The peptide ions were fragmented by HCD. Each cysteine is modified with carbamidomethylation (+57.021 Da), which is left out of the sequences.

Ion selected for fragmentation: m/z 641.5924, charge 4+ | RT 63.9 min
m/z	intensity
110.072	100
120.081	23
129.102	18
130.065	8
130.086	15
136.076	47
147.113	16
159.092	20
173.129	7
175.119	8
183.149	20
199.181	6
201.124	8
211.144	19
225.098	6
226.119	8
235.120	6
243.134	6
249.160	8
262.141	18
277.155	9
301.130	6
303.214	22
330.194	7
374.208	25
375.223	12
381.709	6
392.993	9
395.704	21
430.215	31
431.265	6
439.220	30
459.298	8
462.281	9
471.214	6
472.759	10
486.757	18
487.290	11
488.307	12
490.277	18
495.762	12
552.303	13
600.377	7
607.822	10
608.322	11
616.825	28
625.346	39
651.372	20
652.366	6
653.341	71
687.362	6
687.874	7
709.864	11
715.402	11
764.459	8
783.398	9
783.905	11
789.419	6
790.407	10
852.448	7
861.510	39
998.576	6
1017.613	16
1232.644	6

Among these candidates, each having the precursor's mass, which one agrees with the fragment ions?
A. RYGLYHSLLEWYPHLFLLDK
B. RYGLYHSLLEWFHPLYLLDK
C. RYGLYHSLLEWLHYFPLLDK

The answer is B. Matched b and y ions by option: 14 for A, 19 for B and 14 for C.

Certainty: 0.99
Ion assignments: 110.072: imm H | 653.341: b5 | 136.076: imm Y | 625.346: a5 | 861.510: y7 | 430.215: b7-H2O++ | 439.220: b7++ | 616.825: b10++ | 374.208: internal PLY | 120.081: imm F | 395.704: b6++ | 651.372: y5 | 183.149: internal PL-CO | 159.092: imm W | 211.144: internal PL | 129.102: y1-H2O | 262.141: y2 | 490.277: b4 | 486.757: b8-H2O++ | 147.113: y1 | 130.086: y1-NH3 | 552.303: b9++ | 495.762: b8++ | 488.307: y4 | 375.223: y3 | 715.402: internal PLYLLD | 608.322: b10-H2O++ M+1 | 487.290: internal PLYL | 709.864: b11++ | 783.905: b12++ M+1 | 607.822: b10-H2O++ | 790.407: b6 | 783.398: b12++ | 277.155: internal LY | 462.281: a4 | 764.459: y6 | 249.160: internal LY-CO | 201.124: internal SL | 173.129: internal SL-CO | 600.377: internal PLYLL | 301.130: internal YH | 225.098: internal HS | 1232.644: b10 | 235.120: internal HP | 243.134: internal LE | 471.214: internal WFH | 998.576: y8